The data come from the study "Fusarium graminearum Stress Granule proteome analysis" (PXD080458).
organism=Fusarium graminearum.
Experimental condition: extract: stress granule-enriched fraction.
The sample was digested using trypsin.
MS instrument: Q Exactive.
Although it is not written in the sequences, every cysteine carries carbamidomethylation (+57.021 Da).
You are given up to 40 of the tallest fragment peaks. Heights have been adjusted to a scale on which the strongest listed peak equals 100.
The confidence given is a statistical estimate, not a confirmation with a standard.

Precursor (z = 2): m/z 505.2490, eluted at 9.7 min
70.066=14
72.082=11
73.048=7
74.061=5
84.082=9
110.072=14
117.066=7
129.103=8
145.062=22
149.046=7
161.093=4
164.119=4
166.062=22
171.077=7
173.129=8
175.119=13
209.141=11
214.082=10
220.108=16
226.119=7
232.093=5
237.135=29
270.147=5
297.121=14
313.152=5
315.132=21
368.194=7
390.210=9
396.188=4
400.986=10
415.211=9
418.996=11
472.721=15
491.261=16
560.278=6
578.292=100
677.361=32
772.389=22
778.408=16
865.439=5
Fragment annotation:
- imm. V, 72.082
- imm. T, 74.061
- a2, 117.066
- b2, 145.062
- y1, 175.119
- b3-H2O, 214.082
- b3, 232.093
- b4-H2O, 315.132
- y3, 390.210
- y4, 491.261
- y5-H2O, 560.278
- y5, 578.292
- y6, 677.361
- y7, 778.408
- y8, 865.439
Peptide: SGSTVSTSQR
How sure: almost certain
Modifications: none | Calculated mass: 1008.4836 Da | Bonds covered: 7 of 9 | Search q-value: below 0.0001 | Protein's organism: Gibberella zeae | Measured neutral mass: 1008.483 Da | Stretches of unproven order: S1-G2, S8-Q9